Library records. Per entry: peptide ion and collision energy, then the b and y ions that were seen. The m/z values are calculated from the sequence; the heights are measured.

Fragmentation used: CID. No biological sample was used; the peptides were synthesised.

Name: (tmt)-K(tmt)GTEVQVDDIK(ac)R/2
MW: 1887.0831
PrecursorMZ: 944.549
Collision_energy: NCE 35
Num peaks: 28
345.22 4 y2
458.31 68 y3
551.34 6 b6^2
572.30 1 y9^2
573.34 97 y4
587.43 30 b1
600.87 2 b7^2
644.45 5 b2
658.38 16 b8^2
688.36 10 y5
715.90 48 b9^2
745.50 8 b3
772.44 13 b10^2
787.43 9 y6
857.49 29 b11^2
874.54 33 b4
915.49 16 y7
973.61 13 b5
1014.56 31 y8
1101.67 16 b6
1143.60 8 y9
1200.74 12 b7
1244.65 6 y10
1301.67 36 y11
1315.76 100 b8
1430.79 80 b9
1543.87 9 b10
1713.98 15 b11

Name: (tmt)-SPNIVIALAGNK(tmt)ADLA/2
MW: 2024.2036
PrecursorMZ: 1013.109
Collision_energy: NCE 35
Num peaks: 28
317.20 3 b1
414.26 2 b2
528.30 4 b3
641.38 13 b4
643.39 1 y11^2
740.45 19 b5
746.46 3 y5
749.46 2 y13^2
806.49 2 y14^2
819.01 8 b12^2
853.53 19 b6
855.01 19 y15^2
860.50 6 y6
912.04 100 b14^2
917.53 21 y7
924.57 52 b7
968.59 44 b15^2
988.56 16 y8
1037.66 9 b8
1101.65 11 y9
1108.69 9 b9
1165.71 4 b10
1172.68 18 y10
1279.76 2 b11
1285.77 14 y11
1384.84 10 y12
1497.92 1 y13
1709.02 8 y15

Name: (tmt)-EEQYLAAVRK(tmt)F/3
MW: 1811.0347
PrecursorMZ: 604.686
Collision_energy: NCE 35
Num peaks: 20
340.23 3 y3^2
359.21 22 b1
425.28 6 y5^2
460.80 14 y6^2
488.26 39 b2
523.34 64 y2
616.31 56 b3
645.36 25 b9^2
662.90 86 y9^2
679.45 8 y3
727.42 86 y10^2
778.51 8 y4
779.38 100 b4
849.55 8 y5
892.46 33 b5
920.59 11 y6
963.50 25 b6
1033.67 8 y7
1034.54 25 b7
1133.60 8 b8

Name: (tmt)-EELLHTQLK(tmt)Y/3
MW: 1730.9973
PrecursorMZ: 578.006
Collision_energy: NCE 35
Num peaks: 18
359.21 5 b1
426.24 65 b5^2
441.27 7 y5^2
476.77 60 b6^2
488.26 14 b2
509.80 23 y6^2
539.34 70 y2
540.80 53 b7^2
566.34 72 y7^2
597.34 35 b8^2
601.34 21 b3
622.88 7 y8^2
652.42 65 y3
687.40 5 y9^2
714.42 100 b4
780.48 56 y4
851.48 26 b5
881.53 56 y5

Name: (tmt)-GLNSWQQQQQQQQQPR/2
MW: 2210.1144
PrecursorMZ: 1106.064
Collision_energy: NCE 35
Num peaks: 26
400.28 29 b2
514.32 55 b3
528.29 21 y4
601.35 49 b4
656.35 36 y5
784.41 51 y6
787.43 59 b5
805.89 3 y12^2
849.41 2 y13^2
912.46 53 y7
915.49 100 b6
1040.52 72 y8
1043.55 71 b7
1168.58 68 y9
1171.61 62 b8
1296.64 82 y10
1299.66 48 b9
1424.70 73 y11
1427.72 41 b10
1555.78 35 b11
1610.78 44 y12
1683.84 23 b12
1697.81 35 y13
1811.90 44 b13
1924.94 5 y15
1939.96 35 b14

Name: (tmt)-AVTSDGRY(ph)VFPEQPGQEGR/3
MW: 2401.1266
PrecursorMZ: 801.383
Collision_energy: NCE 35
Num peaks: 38
232.14 2 y2
273.64 1 y5^2
301.21 3 b1
361.18 1 y3
400.28 4 b2
458.76 4 b7^2
489.24 1 y4
499.24 2 y9^2
501.32 2 b3
546.26 3 y5
572.77 1 y10^2
580.27 6 b8^2
588.36 2 b4
629.81 12 b9^2
643.32 26 y6
703.38 100 b5
743.82 4 y12^2
751.87 11 b11^2
760.40 5 b6
771.37 14 y7
816.39 9 b12^2
821.87 1 y13^2
850.38 95 y14^2
880.42 22 b13^2
900.42 2 y8
907.90 1 y15^2
928.94 4 b14^2
951.41 1 y16^2
997.47 33 y9
1001.94 1 y17^2
1021.48 2 b16^2
1051.47 3 y18^2
1086.00 5 b17^2
1114.51 7 b18^2
1144.54 9 y10
1243.61 2 y11
1258.60 2 b9
1405.67 5 b10

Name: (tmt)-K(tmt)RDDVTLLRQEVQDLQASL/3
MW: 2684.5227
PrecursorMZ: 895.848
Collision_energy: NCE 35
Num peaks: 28
372.27 7 b2^2
429.78 19 b3^2
487.30 100 b4^2
531.31 4 y5
536.83 33 b5^2
587.43 11 b1
643.90 11 b7^2
700.44 26 b8^2
743.53 4 b2
756.92 89 y13^2
774.40 7 y7
778.49 15 b9^2
807.45 4 y14^2
842.52 30 b10^2
858.56 52 b3
873.47 11 y8
907.04 22 b11^2
956.57 22 b12^2
973.58 11 b4
1020.60 15 b13^2
1072.65 7 b5
1078.12 70 b14^2
1134.66 26 b15^2
1198.69 67 b16^2
1234.21 19 b17^2
1286.67 19 y11
1712.95 15 y15
1827.98 7 y16

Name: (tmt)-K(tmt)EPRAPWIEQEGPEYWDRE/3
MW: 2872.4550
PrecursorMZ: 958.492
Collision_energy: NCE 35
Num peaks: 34
304.16 7 y2
485.32 3 b4^2
497.72 1 y7^2
520.83 2 b5^2
587.43 12 b1
605.27 2 y4
654.78 2 y10^2
662.40 6 b7^2
716.47 39 b2
718.94 7 b8^2
719.30 2 y11^2
768.33 16 y5
783.46 27 b9^2
847.49 12 b10^2
868.88 3 y13^2
912.01 36 b11^2
940.53 9 b12^2
994.43 5 y7
1040.66 5 b5
1051.45 28 y8
1053.57 26 b14^2
1079.50 100 y17^2
1135.10 7 b15^2
1144.02 2 y18^2
1180.49 5 y9
1228.14 3 b16^2
1285.66 56 b17^2
1308.55 8 y10
1323.79 1 b7
1437.59 3 y11
1550.68 2 y12
1565.92 1 b9
1833.81 3 y14
1904.84 1 y15

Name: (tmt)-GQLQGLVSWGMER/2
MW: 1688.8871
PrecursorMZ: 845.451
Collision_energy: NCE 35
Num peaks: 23
287.19 23 b1
304.16 8 y2
415.25 62 b2
492.22 23 y4
528.33 38 b3
638.33 15 y11^2
656.39 62 b4
678.30 23 y5
713.41 54 b5
765.33 69 y6
826.50 100 b6
864.40 38 y7
925.57 100 b7
977.49 15 y8
1012.60 46 b8
1034.51 77 y9
1162.57 46 y10
1198.68 15 b9
1255.70 15 b10
1275.65 38 y11
1386.74 15 b11
1403.71 15 y12
1515.78 38 b12

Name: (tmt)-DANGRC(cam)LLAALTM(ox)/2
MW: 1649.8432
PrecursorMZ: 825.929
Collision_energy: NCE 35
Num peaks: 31
267.10 5 y2
345.20 16 b1
380.18 2 y3
416.23 3 b2
451.22 2 y4
452.22 2 b6^2
508.76 2 b7^2
522.26 3 y5
530.28 4 b3
565.30 11 b8^2
587.30 4 b4
600.82 26 b9^2
618.32 1 y11^2
635.34 4 y6
636.34 55 b10^2
653.83 5 y12^2
692.88 100 b11^2
743.40 99 b5
748.43 6 y7
903.43 2 b6
908.46 2 y8
1016.51 7 b7
1064.56 2 y9
1121.58 2 y10
1129.60 12 b8
1200.64 12 b9
1235.62 3 y11
1271.67 13 b10
1306.66 10 y12
1384.76 13 b11
1485.80 2 b12

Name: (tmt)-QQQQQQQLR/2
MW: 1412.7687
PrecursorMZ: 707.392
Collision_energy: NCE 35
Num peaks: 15
288.20 9 y2
358.23 68 b1
416.26 23 y3
486.29 57 b2
544.32 21 y4
614.35 64 b3
672.38 30 y5
742.40 59 b4
800.44 27 y6
870.46 46 b5
928.50 29 y7
998.52 55 b6
1056.55 100 y8
1126.58 41 b7
1239.66 90 b8

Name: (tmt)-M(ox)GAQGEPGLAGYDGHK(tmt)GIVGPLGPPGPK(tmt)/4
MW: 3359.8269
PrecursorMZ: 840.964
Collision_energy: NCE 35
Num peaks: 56
314.21 2 y4^2
362.73 25 y5^2
376.28 3 y1
391.24 2 y6^2
473.33 7 y2
496.31 6 y8^2
524.82 6 y9^2
530.35 9 y3
574.36 2 y10^2
623.72 4 y15^3
627.40 18 y4
633.32 2 b4
662.06 1 y16^3
682.02 9 b16^3
701.02 6 b17^3
724.46 36 y5
735.42 6 y18^3
738.72 21 b18^3
759.10 4 y19^3
771.74 35 b19^3
781.48 22 y6
790.75 28 b20^3
796.80 3 y20^3
815.81 2 y21^3
819.39 24 b6
823.10 4 b21^3
848.16 3 y22^3
860.79 31 b22^3
879.80 100 b23^3
894.56 2 y7
906.57 3 y14^2
910.18 3 y24^3
912.15 13 b24^3
935.08 5 y15^2
944.50 1 b25^3
963.51 7 b26^3
973.46 3 b8
991.61 5 y8
992.59 6 y16^2
995.55 2 y27^3
1022.52 3 b16^2
1048.64 10 y9
1074.12 3 y17^2
1086.55 1 b9
1102.63 9 y18^2
1107.57 6 b18^2
1138.15 5 y19^2
1147.70 5 y10
1157.58 16 b10
1185.62 13 b20^2
1271.73 3 y22^2
1290.69 7 b22^2
1317.81 2 y12
1319.20 41 b23^2
1492.69 3 b13
1493.29 2 b27^2

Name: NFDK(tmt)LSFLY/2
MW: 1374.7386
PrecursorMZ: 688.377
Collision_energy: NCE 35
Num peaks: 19
262.12 5 b2
295.17 33 y2
377.15 4 b3
424.25 3 b5^2
442.23 11 y3
467.76 9 b6^2
529.27 8 y4
541.30 24 b7^2
557.82 3 y7^2
597.84 100 b8^2
631.36 5 y8^2
642.35 9 y5
734.40 21 b4
847.49 40 b5
934.52 40 b6
999.61 7 y6
1081.59 57 b7
1114.63 11 y7
1194.67 1 b8